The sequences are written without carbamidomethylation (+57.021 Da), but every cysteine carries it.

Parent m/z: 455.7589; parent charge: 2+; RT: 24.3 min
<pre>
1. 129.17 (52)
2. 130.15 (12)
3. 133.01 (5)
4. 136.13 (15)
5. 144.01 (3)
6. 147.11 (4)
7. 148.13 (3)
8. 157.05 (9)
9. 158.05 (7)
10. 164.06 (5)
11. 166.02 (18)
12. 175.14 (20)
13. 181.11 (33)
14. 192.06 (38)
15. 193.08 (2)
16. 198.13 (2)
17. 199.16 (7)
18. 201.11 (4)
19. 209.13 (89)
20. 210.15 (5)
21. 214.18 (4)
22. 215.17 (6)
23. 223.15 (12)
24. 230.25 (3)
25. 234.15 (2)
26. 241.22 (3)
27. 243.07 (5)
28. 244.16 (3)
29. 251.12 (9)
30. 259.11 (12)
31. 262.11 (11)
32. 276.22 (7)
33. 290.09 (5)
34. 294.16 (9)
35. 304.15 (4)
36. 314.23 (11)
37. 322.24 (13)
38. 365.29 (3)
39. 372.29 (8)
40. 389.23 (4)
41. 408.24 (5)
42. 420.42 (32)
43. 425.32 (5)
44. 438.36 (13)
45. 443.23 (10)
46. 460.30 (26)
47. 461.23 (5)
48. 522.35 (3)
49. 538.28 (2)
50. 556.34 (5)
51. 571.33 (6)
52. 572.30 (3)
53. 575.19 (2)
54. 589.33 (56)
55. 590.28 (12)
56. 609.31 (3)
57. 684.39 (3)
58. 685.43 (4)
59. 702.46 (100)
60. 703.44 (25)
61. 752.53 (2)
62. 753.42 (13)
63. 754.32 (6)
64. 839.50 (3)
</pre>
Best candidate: AHLEALTR [99%]
Calculated mass: 909.5032 Da
Bonds covered: 7 of 7
Peak annotations: 175.14 [y1], 276.22 [y2], 389.23 [y3], 460.30 [y4], 589.33 [y5], 702.46 [y6], 839.50 [y7], 420.42 [y7 2+], 209.13 [b2], 322.24 [b3], 522.35 [b5], 157.05 [y1-H2O], 259.11 [y2-NH3], 372.29 [y3-NH3], 443.23 [y4-NH3], 571.33 [y5-H2O], 684.39 [y6-H2O], 685.43 [y6-NH3], 304.15 [b3-H2O], 181.11 [a2], 294.16 [a3], 461.23 [y4 isotope], 590.28 [y5 isotope], 703.44 [y6 isotope]

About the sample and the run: The material is from Mycolicibacterium smegmatis. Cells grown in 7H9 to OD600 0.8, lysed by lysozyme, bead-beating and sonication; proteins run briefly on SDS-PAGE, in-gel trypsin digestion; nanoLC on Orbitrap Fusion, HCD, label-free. Conditions of this sample: material: whole cells; medium: Middlebrook 7H9; time: mid-exponential phase (OD600 0.8); genotype: nagA deletion mutant. Peptides were generated by digestion with trypsin. Instrument = Orbitrap Fusion. Low-resolution MS/MS; allow 0.5 m/z on fragment masses.